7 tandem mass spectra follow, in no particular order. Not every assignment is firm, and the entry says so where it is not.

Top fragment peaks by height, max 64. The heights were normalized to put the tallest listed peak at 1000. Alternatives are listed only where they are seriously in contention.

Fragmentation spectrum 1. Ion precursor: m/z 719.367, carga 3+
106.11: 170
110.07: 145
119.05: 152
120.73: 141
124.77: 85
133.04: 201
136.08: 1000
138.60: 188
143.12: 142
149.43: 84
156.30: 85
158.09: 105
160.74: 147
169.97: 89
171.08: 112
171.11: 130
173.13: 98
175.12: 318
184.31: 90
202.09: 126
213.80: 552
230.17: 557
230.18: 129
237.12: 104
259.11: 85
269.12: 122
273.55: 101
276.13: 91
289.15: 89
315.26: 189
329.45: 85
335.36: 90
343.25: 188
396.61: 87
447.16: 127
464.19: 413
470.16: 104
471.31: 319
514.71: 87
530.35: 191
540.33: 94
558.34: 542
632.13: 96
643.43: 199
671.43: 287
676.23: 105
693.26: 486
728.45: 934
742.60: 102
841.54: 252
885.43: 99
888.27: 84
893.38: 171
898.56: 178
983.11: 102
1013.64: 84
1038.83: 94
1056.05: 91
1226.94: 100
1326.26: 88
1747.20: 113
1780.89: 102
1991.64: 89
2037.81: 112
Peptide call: [TMT6plex]-IQSIGLGTYTSLGGDC[Carbamidomethyl]ER
Conf.: very high
Molecular formula: C88[13C]4H151N24[15N]O32S; Matched intensity: 60%; Backbone bonds with an ion: 11 of 17
Assignments: y1 175.12 | y3 464.19 | y6 693.26 | y8 893.38 | b1 343.25 | b2 471.31 | b3 558.34 | b4 671.43 | b5 728.45 | b6 841.54 | b7 898.56 | y1-17 158.09 | y3-17 447.16 | y6-17 676.23 | b3-18 540.33 | a1 315.26 | a3 530.35 | a4 643.43 | internal IG-28 143.12 | internal IG 171.11 | Imm-C(cam) 133.04 | Imm-Y 136.08 | tag ion 230.17

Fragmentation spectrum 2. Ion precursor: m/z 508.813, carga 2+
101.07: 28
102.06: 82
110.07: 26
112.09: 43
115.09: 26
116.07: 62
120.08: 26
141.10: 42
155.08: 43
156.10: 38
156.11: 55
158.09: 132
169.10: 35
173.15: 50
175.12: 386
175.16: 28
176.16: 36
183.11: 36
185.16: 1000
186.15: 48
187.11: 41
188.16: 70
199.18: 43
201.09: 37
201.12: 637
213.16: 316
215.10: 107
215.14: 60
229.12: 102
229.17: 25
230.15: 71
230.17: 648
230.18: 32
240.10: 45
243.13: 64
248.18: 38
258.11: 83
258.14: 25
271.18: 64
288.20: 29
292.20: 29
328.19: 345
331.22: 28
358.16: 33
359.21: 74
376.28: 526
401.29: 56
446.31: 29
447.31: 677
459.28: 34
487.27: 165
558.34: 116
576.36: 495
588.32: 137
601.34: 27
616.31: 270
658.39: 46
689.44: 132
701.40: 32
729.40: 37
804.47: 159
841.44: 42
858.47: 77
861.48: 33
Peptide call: IVDIEAK[TMT6plex]
Conf.: very high
Molecular formula: C43[13C]4H82N9[15N]O14; Matched intensity: 67%; Backbone bonds with an ion: 5 of 6
Assignments: y1 376.28 | y2 447.31 | y3 576.36 | y4 689.44 | y5 804.47 | b2 213.16 | b3 328.19 | y3-18 558.34 | a2 185.16 | internal VD-28 187.11 | internal EA 201.09 | internal DI-28 201.12 | internal VD 215.10 | internal IE-28 215.14 | internal DI 229.12 | internal IE 243.13 | internal DIE 358.16 | Imm-E 102.06 | tag ion 230.17

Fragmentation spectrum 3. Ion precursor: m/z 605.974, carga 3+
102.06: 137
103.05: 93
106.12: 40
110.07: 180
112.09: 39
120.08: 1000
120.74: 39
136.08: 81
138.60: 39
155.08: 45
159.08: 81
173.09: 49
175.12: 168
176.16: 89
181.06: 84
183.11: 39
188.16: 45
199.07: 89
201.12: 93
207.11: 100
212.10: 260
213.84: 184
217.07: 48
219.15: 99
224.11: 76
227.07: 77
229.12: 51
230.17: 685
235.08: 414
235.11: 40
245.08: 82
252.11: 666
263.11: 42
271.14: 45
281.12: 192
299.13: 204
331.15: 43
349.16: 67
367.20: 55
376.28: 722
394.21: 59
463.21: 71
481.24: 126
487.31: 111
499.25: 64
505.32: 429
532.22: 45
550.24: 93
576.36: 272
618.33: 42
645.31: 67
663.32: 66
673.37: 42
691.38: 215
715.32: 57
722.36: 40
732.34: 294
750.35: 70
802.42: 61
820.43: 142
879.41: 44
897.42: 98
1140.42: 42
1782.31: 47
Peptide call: NHPNSLSFVEDAEK[TMT6plex]
Conf.: very high
Molecular formula: C76[13C]4H123N20[15N]O27; Matched intensity: 80%; Backbone bonds with an ion: 12 of 13; From protein: Apoptosis inhibitor 5 homolog (cass, Q9V431)
Assignments: y1 376.28 | y2 505.32 | y3 576.36 | y4 691.38 | y5 820.43 | b2 252.11 | b3 349.16 | b4 463.21 | b5 550.24 | b6 663.32 | b7 750.35 | b8 897.42 | y2-18 487.31 | y4-18 673.37 | y5-18 802.42 | b2-17 235.08 | b3-18 331.15 | b5-18 532.22 | b6-18 645.31 | b7-18 732.34 | b8-18 879.41 | a2 224.11 | a7 722.36 | internal SL-18 183.11 | internal SL 201.12 | internal SF-28 207.11 | internal PN 212.10 | internal ED-18 227.07 | internal VE 229.12 | internal SF 235.11 | internal ED 245.08 | internal PNS-18 281.12 | internal PNS 299.13 | internal PNSLS 499.25 | Imm-E 102.06 | Imm-H 110.07 | Imm-F 120.08 | tag ion 230.17

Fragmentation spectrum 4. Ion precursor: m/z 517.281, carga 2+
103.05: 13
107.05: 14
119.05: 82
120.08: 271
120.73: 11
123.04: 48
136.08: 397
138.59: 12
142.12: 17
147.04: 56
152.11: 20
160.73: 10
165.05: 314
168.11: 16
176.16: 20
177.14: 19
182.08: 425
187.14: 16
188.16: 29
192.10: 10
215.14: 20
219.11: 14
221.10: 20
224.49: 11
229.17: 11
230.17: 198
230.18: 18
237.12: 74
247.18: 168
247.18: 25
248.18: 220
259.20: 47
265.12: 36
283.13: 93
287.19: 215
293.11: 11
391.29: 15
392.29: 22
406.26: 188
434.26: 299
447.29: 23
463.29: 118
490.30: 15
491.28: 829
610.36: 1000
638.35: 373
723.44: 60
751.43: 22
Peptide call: [TMT6plex]-GFGFITY
Conf.: very high
Molecular formula: C49[13C]4H73N8[15N]O12; Matched intensity: 77%; Backbone bonds with an ion: 6 of 6
Assignments: y1 182.08 | y2 283.13 | b1 287.19 | b2 434.26 | b3 491.28 | b4 638.35 | b5 751.43 | y2-18 265.12 | a1 259.20 | a2 406.26 | a3 463.29 | a4 610.36 | a5 723.44 | internal IT-28 187.14 | internal IT 215.14 | Imm-F 120.08 | Imm-Y 136.08 | tag ion 230.17

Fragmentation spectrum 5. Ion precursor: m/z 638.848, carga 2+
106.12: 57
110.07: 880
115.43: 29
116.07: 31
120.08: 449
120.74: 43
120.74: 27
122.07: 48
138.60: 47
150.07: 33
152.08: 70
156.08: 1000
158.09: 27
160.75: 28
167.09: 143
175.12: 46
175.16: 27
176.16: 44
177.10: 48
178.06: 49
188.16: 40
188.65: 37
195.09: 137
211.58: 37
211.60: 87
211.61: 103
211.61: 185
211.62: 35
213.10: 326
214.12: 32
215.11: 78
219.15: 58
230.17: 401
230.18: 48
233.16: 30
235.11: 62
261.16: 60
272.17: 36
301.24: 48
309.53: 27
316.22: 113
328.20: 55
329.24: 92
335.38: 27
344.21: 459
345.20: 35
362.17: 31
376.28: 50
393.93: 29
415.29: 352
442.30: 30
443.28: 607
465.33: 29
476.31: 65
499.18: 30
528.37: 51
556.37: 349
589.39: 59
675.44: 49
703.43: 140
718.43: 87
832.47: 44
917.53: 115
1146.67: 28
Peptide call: [TMT6plex]-NVIFVDFGH
Conf.: very high
Molecular formula: C58[13C]4H90N13[15N]O15; Matched intensity: 70%; Backbone bonds with an ion: 7 of 8; From protein: Hsc70Cb, isoform G (Hsp110, M9MSL3)
Assignments: y1 156.08 | y2 213.10 | b1 344.21 | b2 443.28 | b3 556.37 | b4 703.43 | b6 917.53 | y2-18 195.09 | a1 316.22 | a2 415.29 | a3 528.37 | a4 675.44 | internal IF-28 233.16 | internal IF 261.16 | internal FVD 362.17 | Imm-H 110.07 | Imm-F 120.08 | tag ion 230.17

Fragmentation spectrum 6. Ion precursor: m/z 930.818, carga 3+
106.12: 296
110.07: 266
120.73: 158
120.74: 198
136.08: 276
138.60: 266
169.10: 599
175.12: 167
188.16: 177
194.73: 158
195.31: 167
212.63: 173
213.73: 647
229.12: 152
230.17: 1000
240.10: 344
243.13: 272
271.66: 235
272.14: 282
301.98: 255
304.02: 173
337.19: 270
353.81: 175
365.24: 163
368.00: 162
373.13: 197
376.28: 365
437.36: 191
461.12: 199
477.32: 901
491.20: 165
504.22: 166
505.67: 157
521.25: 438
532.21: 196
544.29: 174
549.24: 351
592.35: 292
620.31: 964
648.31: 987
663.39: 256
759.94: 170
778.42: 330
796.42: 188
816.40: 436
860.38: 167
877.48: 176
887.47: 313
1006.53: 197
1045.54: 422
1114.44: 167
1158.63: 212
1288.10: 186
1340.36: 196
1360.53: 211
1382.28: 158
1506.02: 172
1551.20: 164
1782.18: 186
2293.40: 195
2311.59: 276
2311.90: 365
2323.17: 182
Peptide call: RDNYVPAVSALEQDIIEVDADTK[TMT6plex]
Conf.: very high
Molecular formula: C118[13C]4H197N30[15N]O43; Matched intensity: 42%; Backbone bonds with an ion: 11 of 22; From protein: Small ribosomal subunit protein eS17 (RpS17, P17704)
Assignments: y1 376.28 | y2 477.32 | y3 592.35 | y4 663.39 | y5 778.42 | y6 877.48 | y7 1006.53 | b2 272.14 | b4 549.24 | b5 648.31 | b7 816.40 | b4-17 532.21 | a4 521.25 | a5 620.31 | internal EQD 373.13 | Imm-Y 136.08 | tag ion 230.17

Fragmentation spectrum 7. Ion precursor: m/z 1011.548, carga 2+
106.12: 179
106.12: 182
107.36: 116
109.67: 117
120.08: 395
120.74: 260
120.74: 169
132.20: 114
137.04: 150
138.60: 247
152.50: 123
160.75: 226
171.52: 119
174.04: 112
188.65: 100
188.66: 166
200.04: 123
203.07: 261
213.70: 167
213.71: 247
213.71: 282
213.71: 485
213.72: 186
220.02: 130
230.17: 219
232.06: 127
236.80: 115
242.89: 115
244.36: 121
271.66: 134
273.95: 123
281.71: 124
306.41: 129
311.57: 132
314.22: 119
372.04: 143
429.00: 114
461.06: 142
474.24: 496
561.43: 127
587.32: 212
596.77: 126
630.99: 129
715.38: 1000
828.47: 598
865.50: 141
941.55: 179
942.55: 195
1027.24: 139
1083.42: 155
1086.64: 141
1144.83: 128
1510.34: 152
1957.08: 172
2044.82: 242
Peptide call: [TMT6plex]-EDLQLIAISDDSFLTL
Conf.: low
Assignments: b2 474.24 | b3 587.32 | b4 715.38 | b5 828.47 | b6 941.55 | Imm-F 120.08 | tag ion 230.17 | b6 M+1 942.55

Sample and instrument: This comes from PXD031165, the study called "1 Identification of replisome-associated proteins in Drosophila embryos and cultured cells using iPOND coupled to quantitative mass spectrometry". Sample source (organism): Drosophila melanogaster. Experimental condition: material: whole embryos; time: 3-5 h after egg laying (post-MZT); extract: iPOND streptavidin pull-down of EdU-labelled nascent chromatin; multiplexed conditions: EdU pulse and thymidine chase replicates. Proteolysis was carried out with trypsin. Fragmentation type: HCD.